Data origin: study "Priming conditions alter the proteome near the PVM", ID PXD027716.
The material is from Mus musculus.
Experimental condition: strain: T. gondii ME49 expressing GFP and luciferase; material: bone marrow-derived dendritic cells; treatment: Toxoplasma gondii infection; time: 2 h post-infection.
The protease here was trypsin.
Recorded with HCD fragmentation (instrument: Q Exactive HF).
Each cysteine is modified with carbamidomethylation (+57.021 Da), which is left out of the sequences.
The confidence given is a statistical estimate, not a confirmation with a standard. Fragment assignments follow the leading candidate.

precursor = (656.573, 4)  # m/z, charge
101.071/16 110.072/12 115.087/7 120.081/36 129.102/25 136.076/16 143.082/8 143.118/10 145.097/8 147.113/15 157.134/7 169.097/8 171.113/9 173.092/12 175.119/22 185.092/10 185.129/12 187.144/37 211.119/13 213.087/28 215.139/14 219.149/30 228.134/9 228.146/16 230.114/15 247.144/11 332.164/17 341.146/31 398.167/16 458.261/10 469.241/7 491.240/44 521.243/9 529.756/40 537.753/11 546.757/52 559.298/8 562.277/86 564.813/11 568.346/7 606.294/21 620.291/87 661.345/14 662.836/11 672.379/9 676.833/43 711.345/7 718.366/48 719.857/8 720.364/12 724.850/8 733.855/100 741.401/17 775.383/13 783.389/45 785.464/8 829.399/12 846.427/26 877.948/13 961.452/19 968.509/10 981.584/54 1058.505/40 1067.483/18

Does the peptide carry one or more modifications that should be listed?
No, none.

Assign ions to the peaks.
175.119,y1 +R
491.240,y4 +GMQ
562.277,y5 +A
661.345,y6 +V
718.366,y7 +G
846.427,y8 +Q
961.452,y9 +D
1058.505,y10 +P
529.756,y10^2
228.146,b2 +AR
775.383,b7
546.757,b10^2 +STE
620.291,b11^2 +F
676.833,b12^2 +L
733.855,b13^2 +N
783.389,b14^2 +V
829.399,y8-17
521.243,y10-17^2
211.119,b2-17
537.753,b10-18^2
724.850,b13-18^2
143.118,int. VA-28
171.113,int. VA
185.092,int. PS
213.087,int. PD
228.134,int. LN
341.146,int. PDQ
398.167,int. PDQG
101.071,immonium Q
110.072,immonium H
120.081,immonium F

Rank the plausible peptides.
ARPPSEHSTEFLNVPDQGVAGMQR
Reliability: almost certain
Apparently also in the isolation window: ALM(+15.99)PVLLQGQAR (2+), giving b2 185.129, b3 332.164, y5 559.298, y6 672.379, y7 785.464, y9 981.584